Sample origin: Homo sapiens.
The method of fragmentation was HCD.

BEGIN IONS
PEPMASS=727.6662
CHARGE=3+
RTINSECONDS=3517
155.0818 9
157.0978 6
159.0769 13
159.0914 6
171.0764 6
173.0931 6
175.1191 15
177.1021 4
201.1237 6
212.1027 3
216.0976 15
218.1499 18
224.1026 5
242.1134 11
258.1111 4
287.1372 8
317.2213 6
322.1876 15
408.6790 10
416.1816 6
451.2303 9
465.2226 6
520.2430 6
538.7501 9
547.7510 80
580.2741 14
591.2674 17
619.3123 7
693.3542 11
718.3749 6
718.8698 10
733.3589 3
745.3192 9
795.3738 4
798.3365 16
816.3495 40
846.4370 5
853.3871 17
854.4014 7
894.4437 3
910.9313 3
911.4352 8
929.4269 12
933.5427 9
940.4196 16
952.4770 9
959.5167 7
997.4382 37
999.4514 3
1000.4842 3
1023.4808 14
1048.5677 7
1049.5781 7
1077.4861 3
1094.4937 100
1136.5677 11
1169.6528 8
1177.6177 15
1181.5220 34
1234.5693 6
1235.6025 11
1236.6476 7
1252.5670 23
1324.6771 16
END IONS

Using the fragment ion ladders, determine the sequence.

The precursor m/z of 727.6662 at charge 3+ translates to a neutral mass of 2179.977 Da.

The y ions, taken from the C-terminus, build up from water plus a proton (19.018):
y1 175.1191: +156.1013 = R
y2 322.1876: +147.0685 = F
y3 451.2303: +129.0427 = E
y4 580.2741: +129.0438 = E
y5 693.3542: +113.0801 = L/I
y6 853.3871: +160.0329 = C(+57.02)
y7 940.4196: +87.0325 = S
y8 997.4382: +57.0186 = G
y9 1094.4937: +97.0555 = P
y10 1181.5220: +87.0283 = S
y11 1252.5670: +71.0450 = A
From the last y ion to the intact peptide (MH+): 928.42 = residues left unassigned

b-ion ladder, read starting at the N-terminus, from a single proton (1.007):
b2 159.0769: +158.0696 = perhaps A + S, or G + T (order unknown)
b3 216.0976: +57.0207 = G
b4 287.1372: +71.0396 = A
b5 416.1816: +129.0444 = E
b? 745.3192: +329.1376 = residues left unassigned
b? 816.3495: +71.0303 = A
b? 929.4269: +113.0774 = L/I

Sequence with mass gaps: <gap 158.0696>GAE<gap 329.1376>ALASPGSC[Carbamidomethyl]LEEFR. Mass does not tell L from I, so L stands for either.

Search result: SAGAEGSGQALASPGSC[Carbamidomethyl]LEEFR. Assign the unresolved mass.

Gap 158.0696 -> SA (158.069)
Gap 329.1376 -> GSGQ (329.134)
Calculated mass 2179.980 Da; observed 2179.977 Da.

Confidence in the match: 0.99
Fragment annotation: y1 175.12 | y2 322.19 | y3 451.23 | y4 580.27 | y5 693.35 | y6 853.39 | y7 940.42 | y8 997.44 | y9 1094.49 | y9(2+) 547.75 | y10 1181.52 | y10(2+) 591.27 | y11 1252.57 | b2 159.08 | b3 216.10 | b4 287.14 | b5 416.18 | b9 745.32 | b10 816.35 | b11 929.43 | b12 1000.48 | y9-H2O(2+) 538.75 | y11-H2O 1234.57 | b10-H2O 798.34 | b11-H2O 911.44 | int PG 155.08 | int SPG-H2O 224.10 | int SPG 242.11 | int GAE 258.11